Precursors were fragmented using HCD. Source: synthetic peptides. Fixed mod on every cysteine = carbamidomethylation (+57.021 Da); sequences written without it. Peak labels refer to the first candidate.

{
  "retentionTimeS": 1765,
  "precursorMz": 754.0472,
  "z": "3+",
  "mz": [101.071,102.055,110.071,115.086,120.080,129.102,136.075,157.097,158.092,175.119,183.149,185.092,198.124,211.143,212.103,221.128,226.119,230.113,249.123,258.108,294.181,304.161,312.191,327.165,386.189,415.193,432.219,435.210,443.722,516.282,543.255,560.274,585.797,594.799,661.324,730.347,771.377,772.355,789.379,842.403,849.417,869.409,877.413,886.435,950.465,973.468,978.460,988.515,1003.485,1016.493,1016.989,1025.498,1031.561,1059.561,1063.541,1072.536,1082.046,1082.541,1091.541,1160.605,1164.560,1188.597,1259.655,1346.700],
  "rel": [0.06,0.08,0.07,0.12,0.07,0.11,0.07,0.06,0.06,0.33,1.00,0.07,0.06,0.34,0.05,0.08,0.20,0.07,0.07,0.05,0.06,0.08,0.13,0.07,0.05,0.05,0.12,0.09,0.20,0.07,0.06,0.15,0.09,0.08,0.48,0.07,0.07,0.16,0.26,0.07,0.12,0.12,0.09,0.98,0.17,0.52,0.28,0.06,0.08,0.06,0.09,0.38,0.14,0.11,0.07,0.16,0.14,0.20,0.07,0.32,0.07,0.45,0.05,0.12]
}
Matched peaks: 175.119 = y1, 304.161 = y2, 432.219 = y3, 560.274 = y4, 661.324 = y5, 789.379 = y6, 886.435 = y7, 443.722 = y7++, 973.468 = y8, 1072.536 = y9, 1025.498 = y19++, 1082.046 = y20++, 211.143 = b2, 312.191 = b3, 988.515 = b10, 1059.561 = b11, 1188.597 = b12, 594.799 = b12++, 158.092 = y1-NH3, 415.193 = y3-NH3, 543.255 = y4-NH3, 771.377 = y6-H2O, 772.355 = y6-NH3, 386.189 = y6-H2O++, 869.409 = y7-NH3, 435.210 = y7-NH3++, 842.403 = y16-NH3++, 1016.493 = y19-H2O++, 1016.989 = y19-NH3++, 294.181 = b3-H2O, 585.797 = b12-H2O++, 183.149 = a2, 1031.561 = a11, 1160.605 = a12, 157.097 = SP-CO internal, 185.092 = SP internal, 198.124 = PQ-CO internal, 212.103 = QT-H2O internal, 221.128 = TF-CO internal, 226.119 = PQ internal, 230.113 = QT internal, 249.123 = TF internal, 258.108 = QE internal, 327.165 = PQT internal, 101.071 = immonium Q, 102.055 = immonium E, 120.080 = immonium F, 1082.541 = y20++ 13C
Plausible peptides: {"PLTFTRTGGGAEVSPQTQQER": 0.99}
Modified residues: none; Elemental formula: C95H154N30O34; Calculated mass: 2259.1244 Da; Matched intensity: 84%; Order taken from the database: F4-G10